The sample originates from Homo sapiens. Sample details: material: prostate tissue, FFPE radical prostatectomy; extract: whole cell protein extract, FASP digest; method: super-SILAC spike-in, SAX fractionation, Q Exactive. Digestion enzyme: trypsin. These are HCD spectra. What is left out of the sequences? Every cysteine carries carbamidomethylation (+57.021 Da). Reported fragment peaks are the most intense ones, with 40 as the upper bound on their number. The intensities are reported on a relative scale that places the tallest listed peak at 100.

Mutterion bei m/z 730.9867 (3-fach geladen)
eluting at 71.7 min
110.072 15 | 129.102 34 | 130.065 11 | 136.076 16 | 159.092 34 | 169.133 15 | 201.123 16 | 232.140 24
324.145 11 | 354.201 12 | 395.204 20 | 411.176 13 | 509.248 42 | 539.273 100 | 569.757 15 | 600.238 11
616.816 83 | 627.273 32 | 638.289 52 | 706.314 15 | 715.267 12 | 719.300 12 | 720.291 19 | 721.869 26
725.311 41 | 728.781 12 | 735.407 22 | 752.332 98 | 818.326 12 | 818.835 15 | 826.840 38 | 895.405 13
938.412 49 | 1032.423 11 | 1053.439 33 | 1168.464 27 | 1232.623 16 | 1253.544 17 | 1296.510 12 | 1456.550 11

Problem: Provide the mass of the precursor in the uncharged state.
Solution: By the relation M = (m/z − 1.00728) × 3, M is 2189.938 Da.

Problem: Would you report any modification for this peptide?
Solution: No, none.

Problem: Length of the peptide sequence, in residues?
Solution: Residues: 17.

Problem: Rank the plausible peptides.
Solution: KSWHPVCQDDWNENYGR
How sure: high

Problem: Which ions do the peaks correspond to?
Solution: 232.14 y2 | 395.20 y3 | 509.25 y4 | 638.29 y5 | 752.33 y6 | 938.41 y7 | 1053.44 y8 | 1168.46 y9 | 1456.55 y11 | 728.78 y11(2+) | 826.84 y13(2+) | 539.27 b4 | 569.76 b9(2+) | 1253.54 b10 | 627.27 b10(2+) | 818.33 y13-17(2+) | 725.31 precursor-17(3+) | 324.15 internal WH | 411.18 internal SWH | 715.27 internal PVCQDD | 110.07 H immonium | 136.08 Y immonium | 159.09 W immonium | 818.84 y13-17(2+)+i

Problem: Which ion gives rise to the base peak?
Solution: The peak at m/z 539.273 is assigned to b4, which represents the first 4 residues (KSWH), charge 1+.

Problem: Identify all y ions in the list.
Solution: y2, y3, y4, y5, y6, y7, y8, y9, y11 and y13.

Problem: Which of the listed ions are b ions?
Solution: b4, b9 and b10.

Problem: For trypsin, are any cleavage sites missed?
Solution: 1 found, after K1.